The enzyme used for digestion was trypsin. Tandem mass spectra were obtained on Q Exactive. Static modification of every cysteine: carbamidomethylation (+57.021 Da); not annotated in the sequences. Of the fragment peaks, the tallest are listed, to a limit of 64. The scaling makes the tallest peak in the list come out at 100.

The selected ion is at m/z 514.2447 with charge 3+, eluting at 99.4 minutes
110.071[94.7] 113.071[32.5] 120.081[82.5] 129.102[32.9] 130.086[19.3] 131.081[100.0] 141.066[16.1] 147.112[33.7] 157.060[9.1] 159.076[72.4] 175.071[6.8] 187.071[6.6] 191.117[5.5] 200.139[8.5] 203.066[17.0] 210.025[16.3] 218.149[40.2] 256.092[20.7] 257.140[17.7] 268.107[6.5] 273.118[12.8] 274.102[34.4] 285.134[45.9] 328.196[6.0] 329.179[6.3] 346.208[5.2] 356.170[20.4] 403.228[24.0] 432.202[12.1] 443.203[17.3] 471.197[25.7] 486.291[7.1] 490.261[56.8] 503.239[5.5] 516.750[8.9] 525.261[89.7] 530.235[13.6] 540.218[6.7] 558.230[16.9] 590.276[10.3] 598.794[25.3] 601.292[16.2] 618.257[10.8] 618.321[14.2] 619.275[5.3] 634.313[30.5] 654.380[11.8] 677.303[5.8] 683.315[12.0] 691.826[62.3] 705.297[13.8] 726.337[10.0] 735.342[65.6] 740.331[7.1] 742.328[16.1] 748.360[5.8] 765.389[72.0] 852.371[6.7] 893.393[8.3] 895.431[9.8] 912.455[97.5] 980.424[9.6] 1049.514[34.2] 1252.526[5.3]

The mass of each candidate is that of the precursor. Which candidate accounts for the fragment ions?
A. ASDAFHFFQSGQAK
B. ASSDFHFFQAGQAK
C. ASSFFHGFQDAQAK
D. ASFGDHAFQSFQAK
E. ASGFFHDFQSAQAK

(A)
Matches (b and y ions) = 16 for A, 7 for B, 7 for C, 6 for D and 6 for E.

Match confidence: 0.99
Matched peaks: 110.071 Imm-H | 120.081 Imm-F | 129.102 y1-H2O | 130.086 y1-NH3 | 131.081 a2 | 141.066 b2-H2O | 147.112 y1 | 159.076 b2 | 175.071 internal SD-CO | 187.071 internal DA | 200.139 y2-H2O | 203.066 internal SD | 218.149 y2 | 256.092 b3-H2O | 257.140 internal FH-CO | 273.118 internal QSG | 274.102 b3 | 285.134 internal FH | 328.196 y3-H2O | 329.179 y3-NH3 | 346.208 y3 | 356.170 internal AFH | 403.228 y4 | 432.202 internal FHF | 471.197 internal DAFH | 490.261 y5 | 503.239 internal AFHF | 516.750 y9-NH3²⁺ | 525.261 y9²⁺ | 590.276 y10-NH3²⁺ | 598.794 y10²⁺ | 601.292 y6-NH3 | 618.321 y6 | 634.313 y11²⁺ | 683.315 y12-NH3²⁺ | 691.826 y12²⁺ | 726.337 y13-H2O²⁺ | 735.342 y13²⁺ | 748.360 y7-NH3 | 765.389 y7 | 895.431 y8-NH3 | 912.455 y8 | 1049.514 y9